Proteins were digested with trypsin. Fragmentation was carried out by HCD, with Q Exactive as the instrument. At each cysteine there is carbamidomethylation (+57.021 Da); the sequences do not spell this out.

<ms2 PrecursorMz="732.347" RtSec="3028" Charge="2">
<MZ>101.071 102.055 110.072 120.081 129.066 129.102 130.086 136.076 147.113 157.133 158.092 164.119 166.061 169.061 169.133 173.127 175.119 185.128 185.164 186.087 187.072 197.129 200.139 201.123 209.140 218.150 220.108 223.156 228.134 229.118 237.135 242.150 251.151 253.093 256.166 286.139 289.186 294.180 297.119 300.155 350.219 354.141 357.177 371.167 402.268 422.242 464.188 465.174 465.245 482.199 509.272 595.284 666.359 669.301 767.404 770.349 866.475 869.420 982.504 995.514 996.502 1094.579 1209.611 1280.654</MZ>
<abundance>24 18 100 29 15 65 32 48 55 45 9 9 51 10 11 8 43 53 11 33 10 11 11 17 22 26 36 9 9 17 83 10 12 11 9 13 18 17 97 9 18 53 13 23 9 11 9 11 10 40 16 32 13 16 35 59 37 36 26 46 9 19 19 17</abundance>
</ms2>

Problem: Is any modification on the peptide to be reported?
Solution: Yes, it bears cyclisation to pyroglutamate on the N-terminus.

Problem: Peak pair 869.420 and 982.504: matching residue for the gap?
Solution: Between the peaks lies a gap of 113.084, matching leucine or isoleucine (L/I), for which the residue mass is 113.084.

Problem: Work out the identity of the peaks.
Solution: {"y1": 147.113, "y2": 294.180, "y4": 422.242, "y5": 509.272, "y6": 669.301, "y7": 770.349, "y8": 869.420, "y9": 982.504, "b2": 169.061, "b3": 297.119, "b4": 354.141, "b5": 482.199, "b6": 595.284, "y1-18": 129.102, "y1-17": 130.086, "b5-18": 464.188, "b5-17": 465.174, "GQGQ internal": 371.167, "immonium Q": 101.071, "immonium F": 120.081}

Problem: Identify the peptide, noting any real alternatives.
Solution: (pyro)-QGQGQLVTCSGAFK
Estimated confidence: fairly high

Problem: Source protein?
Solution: DNA damage-binding protein 1 (DDB1, Q16531), residues 370 to 383.

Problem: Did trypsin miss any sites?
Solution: Count: 0.

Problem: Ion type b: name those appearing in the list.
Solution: b2, b3, b4, b5 and b6.